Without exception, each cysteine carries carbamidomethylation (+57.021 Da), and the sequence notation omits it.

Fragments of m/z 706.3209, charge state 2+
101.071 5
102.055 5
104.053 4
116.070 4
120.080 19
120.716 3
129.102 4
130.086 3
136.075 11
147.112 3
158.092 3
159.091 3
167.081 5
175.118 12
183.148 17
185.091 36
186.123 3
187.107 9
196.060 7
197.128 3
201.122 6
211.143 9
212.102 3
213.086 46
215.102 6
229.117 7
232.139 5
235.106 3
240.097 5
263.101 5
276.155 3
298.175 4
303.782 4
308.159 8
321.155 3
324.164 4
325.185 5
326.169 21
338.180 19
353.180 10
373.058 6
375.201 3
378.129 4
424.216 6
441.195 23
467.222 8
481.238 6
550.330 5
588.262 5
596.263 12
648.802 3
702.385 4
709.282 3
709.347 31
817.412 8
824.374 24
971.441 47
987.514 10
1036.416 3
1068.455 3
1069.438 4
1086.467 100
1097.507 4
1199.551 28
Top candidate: DPIDFDLEEYR
Chance of being right: 0.99
Monoisotopic mass: 1410.6303 Da; Mass error: -2.2 ppm; Cleavages seen: 10 of 10; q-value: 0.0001; Precursor neutral mass: 1410.627 Da; Order not fixed by the main ion series: none
Peak annotations: imm. E 102.055, imm. F 120.080, imm. Y 136.075, y_1-NH3 158.092, y_1 175.118, int. PI-CO 183.148, a_2 185.091, int. ID-CO 201.122, int. PI 211.143, b_2 213.086, int. ID 229.117, int. DF-CO 235.106, int. DF 263.101, a_3 298.175, b_3-H2O 308.159, y_2-NH3 321.155, b_3 326.169, y_2 338.180, int. DFD 378.129, b_4 441.195, y_3 467.222, b_5 588.262, y_4 596.263, y_10 2+ 648.802, y_5 709.347, y_6 824.374, y_7 971.441, y_8-H2O 1068.455, y_8-NH3 1069.438, y_8 1086.467, y_9 1199.551

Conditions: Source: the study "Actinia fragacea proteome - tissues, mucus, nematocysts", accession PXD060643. organism=Actinia fragacea. Recorded for this sample: extract: SDT buffer protein extract, trypsin digest. Protein digestion was performed with trypsin. Measured on Q Exactive HF (HCD).